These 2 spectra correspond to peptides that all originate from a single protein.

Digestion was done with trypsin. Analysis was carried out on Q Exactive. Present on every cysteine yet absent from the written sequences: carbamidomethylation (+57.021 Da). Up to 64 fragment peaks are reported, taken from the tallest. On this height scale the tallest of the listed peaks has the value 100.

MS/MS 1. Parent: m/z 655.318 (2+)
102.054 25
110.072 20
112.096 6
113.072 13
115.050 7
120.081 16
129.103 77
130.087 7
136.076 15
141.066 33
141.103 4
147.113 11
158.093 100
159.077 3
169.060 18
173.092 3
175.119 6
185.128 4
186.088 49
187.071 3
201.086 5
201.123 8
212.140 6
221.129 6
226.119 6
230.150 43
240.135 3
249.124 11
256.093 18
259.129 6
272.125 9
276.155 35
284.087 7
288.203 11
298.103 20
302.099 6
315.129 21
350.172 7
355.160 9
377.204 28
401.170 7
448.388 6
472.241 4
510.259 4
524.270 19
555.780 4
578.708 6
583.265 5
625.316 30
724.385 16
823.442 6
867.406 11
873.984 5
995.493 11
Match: NAEGDVVTFTKE
Match confidence: 0.99
Runners-up: none close
Peak assignments:
102.05 imm. E
120.08 imm. F
158.09 a2
159.08 EG-CO internal
169.06 b2-NH3
173.09 AE-CO internal
186.09 b2
187.07 EG internal
201.09 AE internal
201.12 VT internal
212.14 TK-H2O internal
221.13 TF-CO internal
230.15 TK internal
249.12 TF internal
259.13 y2-NH3
272.13 GDV internal
276.16 y2
284.09 EGD-H2O internal
298.10 b3-NH3
302.10 EGD internal
315.13 b3
350.17 TFT internal
377.20 y3
524.27 y4
625.32 y5
724.39 y6
823.44 y7
995.49 y9

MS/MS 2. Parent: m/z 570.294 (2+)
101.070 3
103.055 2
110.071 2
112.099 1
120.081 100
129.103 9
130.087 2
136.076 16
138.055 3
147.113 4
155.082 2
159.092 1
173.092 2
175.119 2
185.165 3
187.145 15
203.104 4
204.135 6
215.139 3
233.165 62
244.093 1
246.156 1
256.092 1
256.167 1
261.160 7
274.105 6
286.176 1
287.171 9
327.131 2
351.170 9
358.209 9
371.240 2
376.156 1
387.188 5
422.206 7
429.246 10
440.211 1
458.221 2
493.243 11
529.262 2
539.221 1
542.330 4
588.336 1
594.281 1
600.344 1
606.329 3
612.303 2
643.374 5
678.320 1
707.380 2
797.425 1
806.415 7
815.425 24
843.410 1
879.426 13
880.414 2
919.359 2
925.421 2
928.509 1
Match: FIGDTLAAM(+15.99)GK
Match confidence: 0.99
Runners-up: none close
Peak assignments:
120.08 imm. F
129.10 y1-H2O
130.09 y1-NH3
147.11 y1
187.15 TL-CO internal
204.14 y2
215.14 TL internal
233.17 a2
256.09 GDT-H2O internal
256.17 LAA internal
261.16 b2
274.11 GDT internal
286.18 TLA internal
287.17 y3-CH4SO
351.17 y3
358.21 y4-CH4SO
387.19 IGDT internal
422.21 y4
429.25 y5-CH4SO
440.21 y9++
493.24 y5
542.33 y6-CH4SO
606.33 y6
643.37 y7-CH4SO
707.38 y7
815.43 y9-CH4SO
879.43 y9
928.51 y10-CH4SO

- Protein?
  Chemotaxis protein CheW (cheW-1, S6A3I6, Treponema pedis).

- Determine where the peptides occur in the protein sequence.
  FIGDTLAAMGK (208-218), NAEGDVVTFTKE (436-447).

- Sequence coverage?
  5% of the protein: 23 of 447 residues.